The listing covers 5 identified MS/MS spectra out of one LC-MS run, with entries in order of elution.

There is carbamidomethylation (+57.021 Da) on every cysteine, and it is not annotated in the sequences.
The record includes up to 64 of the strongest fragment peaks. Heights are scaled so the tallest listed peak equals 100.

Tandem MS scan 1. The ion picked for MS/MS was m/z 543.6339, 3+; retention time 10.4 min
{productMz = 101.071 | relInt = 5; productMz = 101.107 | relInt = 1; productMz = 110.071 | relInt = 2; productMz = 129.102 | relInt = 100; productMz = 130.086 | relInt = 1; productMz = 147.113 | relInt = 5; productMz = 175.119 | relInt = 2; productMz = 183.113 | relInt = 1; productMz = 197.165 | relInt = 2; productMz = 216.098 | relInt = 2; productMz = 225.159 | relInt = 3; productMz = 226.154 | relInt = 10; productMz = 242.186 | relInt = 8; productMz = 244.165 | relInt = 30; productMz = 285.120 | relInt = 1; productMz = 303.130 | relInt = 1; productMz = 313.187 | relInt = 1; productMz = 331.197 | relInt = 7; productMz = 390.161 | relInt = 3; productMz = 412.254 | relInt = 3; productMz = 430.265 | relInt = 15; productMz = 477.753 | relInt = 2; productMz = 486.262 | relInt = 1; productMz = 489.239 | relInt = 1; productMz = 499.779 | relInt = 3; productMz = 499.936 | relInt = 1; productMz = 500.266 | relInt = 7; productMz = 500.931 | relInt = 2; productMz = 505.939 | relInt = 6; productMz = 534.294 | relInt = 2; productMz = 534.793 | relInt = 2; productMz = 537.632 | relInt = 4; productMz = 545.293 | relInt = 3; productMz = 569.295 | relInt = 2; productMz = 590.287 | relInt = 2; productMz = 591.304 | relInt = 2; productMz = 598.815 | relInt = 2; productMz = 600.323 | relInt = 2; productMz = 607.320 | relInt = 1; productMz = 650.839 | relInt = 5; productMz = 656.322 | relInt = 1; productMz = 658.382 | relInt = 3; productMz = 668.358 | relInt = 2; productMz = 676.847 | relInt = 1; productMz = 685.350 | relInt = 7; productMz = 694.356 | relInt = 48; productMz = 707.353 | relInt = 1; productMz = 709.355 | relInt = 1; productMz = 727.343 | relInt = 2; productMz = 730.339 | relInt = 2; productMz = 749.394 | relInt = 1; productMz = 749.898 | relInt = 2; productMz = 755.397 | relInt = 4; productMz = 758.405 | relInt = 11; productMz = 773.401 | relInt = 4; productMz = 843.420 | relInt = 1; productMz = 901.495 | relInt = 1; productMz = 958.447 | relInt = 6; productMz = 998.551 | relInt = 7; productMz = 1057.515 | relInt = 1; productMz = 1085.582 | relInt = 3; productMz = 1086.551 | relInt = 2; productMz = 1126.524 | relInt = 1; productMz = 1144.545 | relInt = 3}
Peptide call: LKSSQSPKDIDVSPK (very strong, 99%)
Mass error: +1.1 ppm; Bonds covered: 14 of 14; Residues whose order the peaks leave open: none
What each peak is:
ion	m/z
y1	147.113
y2	244.165
y3	331.197
y4	430.265
y5	545.293
y6	658.382
y7	773.401
y8	901.495
y9	998.551
y9²⁺	499.779
y10	1085.582
y11²⁺	607.320
y12²⁺	650.839
y13²⁺	694.356
y14²⁺	758.405
y14³⁺	505.939
b2	242.186
b9²⁺	486.262
y1-H2O	129.102
y1-NH3	130.086
y2-H2O	226.154
y3-H2O	313.187
y4-H2O	412.254
y7-H2O	755.397
y11-NH3²⁺	598.815
y13-H2O²⁺	685.350
y14-H2O²⁺	749.394
b2-NH3	225.159
b10-NH3²⁺	534.294
prec-H2O³⁺	537.632
SQ internal	216.098
SSQ-H2O internal	285.120
SSQ internal	303.130
SSQS internal	390.161
PKDID internal	569.295
PKDIDV internal	668.358
imm Q	101.071
imm K	101.107
b10-NH3²⁺ iso1	534.793
y14-H2O²⁺ iso1	749.898

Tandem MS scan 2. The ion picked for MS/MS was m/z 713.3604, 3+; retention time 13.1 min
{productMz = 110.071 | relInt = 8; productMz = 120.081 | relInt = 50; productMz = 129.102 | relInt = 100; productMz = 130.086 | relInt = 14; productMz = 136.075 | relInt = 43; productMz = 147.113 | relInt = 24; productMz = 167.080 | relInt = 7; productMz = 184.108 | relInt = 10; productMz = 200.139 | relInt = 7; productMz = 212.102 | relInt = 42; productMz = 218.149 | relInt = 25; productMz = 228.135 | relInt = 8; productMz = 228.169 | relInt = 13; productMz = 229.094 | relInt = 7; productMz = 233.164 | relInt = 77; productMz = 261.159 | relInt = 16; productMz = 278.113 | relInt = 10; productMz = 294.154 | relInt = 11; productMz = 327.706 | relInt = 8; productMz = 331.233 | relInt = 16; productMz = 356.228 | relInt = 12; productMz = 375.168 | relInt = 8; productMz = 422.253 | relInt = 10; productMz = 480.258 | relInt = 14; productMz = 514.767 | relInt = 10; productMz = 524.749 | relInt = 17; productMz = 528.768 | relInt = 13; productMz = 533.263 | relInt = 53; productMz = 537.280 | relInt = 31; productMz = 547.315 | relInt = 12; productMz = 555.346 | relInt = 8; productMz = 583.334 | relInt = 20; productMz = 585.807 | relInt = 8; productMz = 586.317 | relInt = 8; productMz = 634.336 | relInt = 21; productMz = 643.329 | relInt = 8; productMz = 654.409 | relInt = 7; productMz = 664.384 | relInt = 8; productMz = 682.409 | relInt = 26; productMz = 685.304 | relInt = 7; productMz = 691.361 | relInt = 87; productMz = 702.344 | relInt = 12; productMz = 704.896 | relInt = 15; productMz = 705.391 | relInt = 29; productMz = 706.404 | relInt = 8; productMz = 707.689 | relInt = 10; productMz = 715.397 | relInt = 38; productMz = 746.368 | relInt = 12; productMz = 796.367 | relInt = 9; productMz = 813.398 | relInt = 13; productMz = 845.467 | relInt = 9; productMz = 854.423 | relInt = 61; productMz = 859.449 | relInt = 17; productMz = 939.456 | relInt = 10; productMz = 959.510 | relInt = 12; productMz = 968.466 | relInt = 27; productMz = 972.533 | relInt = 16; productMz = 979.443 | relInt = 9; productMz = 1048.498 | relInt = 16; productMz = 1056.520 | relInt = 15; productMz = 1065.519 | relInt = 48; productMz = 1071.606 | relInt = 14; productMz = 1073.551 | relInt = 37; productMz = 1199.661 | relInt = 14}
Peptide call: FIKGHVYNNPNYGSSELAK (very strong, 99%)
Mass error: +0.1 ppm; Bonds covered: 12 of 18; Residues whose order the peaks leave open: F1-I2, K3-H5, V6-Y7, S14-E16
What each peak is:
ion	m/z
y1	147.113
y2	218.149
y3	331.233
y6	634.336
y7	691.361
y8	854.423
y9	968.466
y10	1065.519
y10²⁺	533.263
y17²⁺	939.456
b2	261.159
b5	583.334
b7	845.467
b8	959.510
b8²⁺	480.258
b9	1073.551
b9²⁺	537.280
b10²⁺	585.807
y1-H2O	129.102
y1-NH3	130.086
y2-H2O	200.139
y10-NH3	1048.498
y10-NH3²⁺	524.749
b9-NH3	1056.520
b9-NH3²⁺	528.768
a2	233.164
prec-NH3³⁺	707.689
NP-CO internal	184.108
NP internal	212.102
NN internal	229.094
YN internal	278.113
GHV internal	294.154
PNY internal	375.168
KGHV internal	422.253
imm H	110.071
imm F	120.081
imm Y	136.075

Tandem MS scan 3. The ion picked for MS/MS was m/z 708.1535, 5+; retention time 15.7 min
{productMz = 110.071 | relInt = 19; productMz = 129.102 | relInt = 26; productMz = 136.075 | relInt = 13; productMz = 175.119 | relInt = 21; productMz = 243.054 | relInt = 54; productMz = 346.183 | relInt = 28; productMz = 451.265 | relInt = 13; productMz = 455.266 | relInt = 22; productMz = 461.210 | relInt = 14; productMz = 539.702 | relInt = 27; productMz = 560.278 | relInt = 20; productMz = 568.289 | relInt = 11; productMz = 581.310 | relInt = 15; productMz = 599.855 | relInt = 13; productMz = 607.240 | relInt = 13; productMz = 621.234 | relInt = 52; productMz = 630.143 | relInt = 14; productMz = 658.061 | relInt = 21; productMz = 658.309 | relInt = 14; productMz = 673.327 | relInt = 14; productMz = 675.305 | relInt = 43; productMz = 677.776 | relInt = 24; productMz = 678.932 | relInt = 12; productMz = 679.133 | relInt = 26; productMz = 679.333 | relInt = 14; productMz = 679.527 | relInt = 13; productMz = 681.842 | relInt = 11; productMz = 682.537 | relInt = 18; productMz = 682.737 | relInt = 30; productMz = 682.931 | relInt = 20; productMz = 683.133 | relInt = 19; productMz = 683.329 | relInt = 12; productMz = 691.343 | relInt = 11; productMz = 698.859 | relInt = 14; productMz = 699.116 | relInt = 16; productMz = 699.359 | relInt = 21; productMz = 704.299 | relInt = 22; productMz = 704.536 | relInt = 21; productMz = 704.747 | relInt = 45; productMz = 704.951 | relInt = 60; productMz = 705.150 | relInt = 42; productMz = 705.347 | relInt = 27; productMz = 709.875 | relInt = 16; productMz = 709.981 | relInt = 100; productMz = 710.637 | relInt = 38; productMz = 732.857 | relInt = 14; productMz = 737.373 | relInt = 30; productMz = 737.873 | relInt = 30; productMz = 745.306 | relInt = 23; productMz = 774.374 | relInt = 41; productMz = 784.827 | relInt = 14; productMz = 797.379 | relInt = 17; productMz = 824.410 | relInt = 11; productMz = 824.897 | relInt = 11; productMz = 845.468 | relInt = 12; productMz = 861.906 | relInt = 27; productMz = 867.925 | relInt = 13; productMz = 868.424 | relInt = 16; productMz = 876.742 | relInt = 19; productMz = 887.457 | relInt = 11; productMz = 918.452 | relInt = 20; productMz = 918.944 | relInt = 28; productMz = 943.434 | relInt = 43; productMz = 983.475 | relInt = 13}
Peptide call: SAAREDDSIRPFKVETSDEEIHDLHQRIDK (strong, 90%)
Mass error: +0.6 ppm; Bonds covered: 8 of 29; Residues whose order the peaks leave open: S1-D7, S8-F12, V14-E15, D18-I21, H22-D23, L24-K30
What each peak is:
ion	m/z
y7²⁺	455.266
y9²⁺	581.310
y13²⁺	824.410
y14²⁺	867.925
y15²⁺	918.452
b7	745.306
b12²⁺	673.327
b13²⁺	737.373
b23³⁺	876.742
y1-H2O	129.102
prec-NH3⁵⁺	704.747
imm H	110.071
prec-NH3⁵⁺ iso1	704.951
prec-NH3⁵⁺ iso2	705.150
prec-NH3⁵⁺ iso3	705.347
b13²⁺ iso1	737.873
y14²⁺ iso1	868.424

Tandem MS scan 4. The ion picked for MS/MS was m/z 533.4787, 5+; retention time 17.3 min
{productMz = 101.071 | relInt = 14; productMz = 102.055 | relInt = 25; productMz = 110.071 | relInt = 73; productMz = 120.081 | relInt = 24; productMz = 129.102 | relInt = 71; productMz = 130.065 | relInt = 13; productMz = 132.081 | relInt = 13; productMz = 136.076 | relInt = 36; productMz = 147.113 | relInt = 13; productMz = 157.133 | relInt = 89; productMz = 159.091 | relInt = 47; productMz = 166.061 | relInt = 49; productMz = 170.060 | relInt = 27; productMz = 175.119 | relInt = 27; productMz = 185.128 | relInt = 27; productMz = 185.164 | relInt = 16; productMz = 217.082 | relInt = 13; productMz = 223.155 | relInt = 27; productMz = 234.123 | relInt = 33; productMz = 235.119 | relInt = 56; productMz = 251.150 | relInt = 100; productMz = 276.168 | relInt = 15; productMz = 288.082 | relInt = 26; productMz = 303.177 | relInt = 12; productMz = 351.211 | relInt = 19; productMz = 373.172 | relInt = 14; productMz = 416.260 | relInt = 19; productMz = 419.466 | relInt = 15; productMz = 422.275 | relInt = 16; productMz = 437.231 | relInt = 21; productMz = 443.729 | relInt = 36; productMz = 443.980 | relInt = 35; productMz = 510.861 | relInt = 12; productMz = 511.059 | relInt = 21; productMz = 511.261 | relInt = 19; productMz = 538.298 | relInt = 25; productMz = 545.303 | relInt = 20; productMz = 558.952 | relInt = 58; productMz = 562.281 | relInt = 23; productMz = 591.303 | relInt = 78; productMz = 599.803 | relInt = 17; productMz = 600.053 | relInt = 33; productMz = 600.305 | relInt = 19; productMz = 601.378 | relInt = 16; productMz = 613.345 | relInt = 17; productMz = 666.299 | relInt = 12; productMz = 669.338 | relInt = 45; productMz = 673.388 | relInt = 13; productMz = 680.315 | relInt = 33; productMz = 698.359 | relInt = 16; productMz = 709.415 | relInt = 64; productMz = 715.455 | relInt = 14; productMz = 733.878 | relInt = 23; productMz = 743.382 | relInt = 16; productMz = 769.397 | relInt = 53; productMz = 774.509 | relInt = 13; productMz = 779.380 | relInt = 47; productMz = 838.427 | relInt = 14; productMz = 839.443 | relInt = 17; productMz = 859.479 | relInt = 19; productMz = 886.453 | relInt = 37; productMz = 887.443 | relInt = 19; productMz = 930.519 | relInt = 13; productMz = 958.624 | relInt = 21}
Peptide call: LHWGGEVIPHAAAQEHAWKEIQR (very strong, 99%)
Mass error: +2.0 ppm; Bonds covered: 16 of 22; Residues whose order the peaks leave open: G4-E6, A13-H16, W18-K19
What each peak is:
ion	m/z
y1	175.119
y2	303.177
y3	416.260
y4	545.303
y6	859.479
y7	930.519
y11²⁺	698.359
y12²⁺	733.878
y13²⁺	769.397
y14³⁺	558.952
y15²⁺	886.453
y15³⁺	591.303
y22⁵⁺	510.861
b2	251.150
b3	437.231
b6	680.315
b7	779.380
a2	223.155
imm Q	101.071
imm E	102.055
imm H	110.071
imm W	159.091
y22⁵⁺ iso1	511.059
y22⁵⁺ iso2	511.261

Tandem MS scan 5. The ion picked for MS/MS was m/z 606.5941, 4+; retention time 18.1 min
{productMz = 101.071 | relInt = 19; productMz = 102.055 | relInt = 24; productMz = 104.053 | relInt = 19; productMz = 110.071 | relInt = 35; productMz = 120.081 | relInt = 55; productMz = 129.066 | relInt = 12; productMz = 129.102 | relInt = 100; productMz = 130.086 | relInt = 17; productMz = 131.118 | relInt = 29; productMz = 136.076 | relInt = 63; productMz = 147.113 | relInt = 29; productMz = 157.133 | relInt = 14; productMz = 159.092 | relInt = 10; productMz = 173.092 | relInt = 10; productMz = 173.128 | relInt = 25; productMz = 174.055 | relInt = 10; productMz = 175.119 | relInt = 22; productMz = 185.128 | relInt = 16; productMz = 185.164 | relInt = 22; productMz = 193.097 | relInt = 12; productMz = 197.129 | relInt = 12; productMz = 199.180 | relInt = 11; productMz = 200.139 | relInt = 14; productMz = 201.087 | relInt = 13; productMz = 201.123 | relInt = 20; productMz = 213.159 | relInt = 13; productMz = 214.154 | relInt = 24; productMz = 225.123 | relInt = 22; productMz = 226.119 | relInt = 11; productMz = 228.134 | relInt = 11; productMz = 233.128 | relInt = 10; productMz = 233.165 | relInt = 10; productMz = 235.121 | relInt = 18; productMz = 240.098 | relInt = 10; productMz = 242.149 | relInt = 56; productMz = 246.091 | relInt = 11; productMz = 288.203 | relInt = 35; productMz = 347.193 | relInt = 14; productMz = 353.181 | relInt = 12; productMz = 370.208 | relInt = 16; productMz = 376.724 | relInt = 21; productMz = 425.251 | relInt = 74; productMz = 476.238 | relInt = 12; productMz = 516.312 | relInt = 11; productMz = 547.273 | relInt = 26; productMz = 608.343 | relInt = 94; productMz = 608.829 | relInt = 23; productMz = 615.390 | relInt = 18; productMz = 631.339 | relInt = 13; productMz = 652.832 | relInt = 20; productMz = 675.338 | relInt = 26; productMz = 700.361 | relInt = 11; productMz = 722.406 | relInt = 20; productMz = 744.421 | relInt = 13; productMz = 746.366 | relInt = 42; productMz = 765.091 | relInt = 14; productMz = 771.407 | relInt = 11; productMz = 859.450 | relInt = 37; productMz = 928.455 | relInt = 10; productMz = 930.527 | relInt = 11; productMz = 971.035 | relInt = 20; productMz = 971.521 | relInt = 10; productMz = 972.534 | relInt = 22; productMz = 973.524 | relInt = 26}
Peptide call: IQQIAEGEKVKQVLLAQAEAEK (very strong, 99%)
Mass error: +1.7 ppm; Bonds covered: 10 of 21; Residues whose order the peaks leave open: I1-Q2, A5-V13, A16-Q17, A20-E21
What each peak is:
ion	m/z
y1	147.113
y3	347.193
y4	476.238
y5	547.273
y7	746.366
y8	859.450
y9	972.534
y18²⁺	971.035
b2	242.149
b3	370.208
y1-H2O	129.102
y1-NH3	130.086
b2-NH3	225.123
b3-NH3	353.181
b17-NH3²⁺	930.527
a2	214.154
imm Q	101.071
imm E	102.055

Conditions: organism=Homo sapiens. Targeted quantitative mass spectrometry of ERK phospho-forms (unphosphorylated, mono- and doubly phosphorylated peptides) on a Q Exactive. Proteins were proteolysed with trypsin. Spectra were acquired by HCD fragmentation.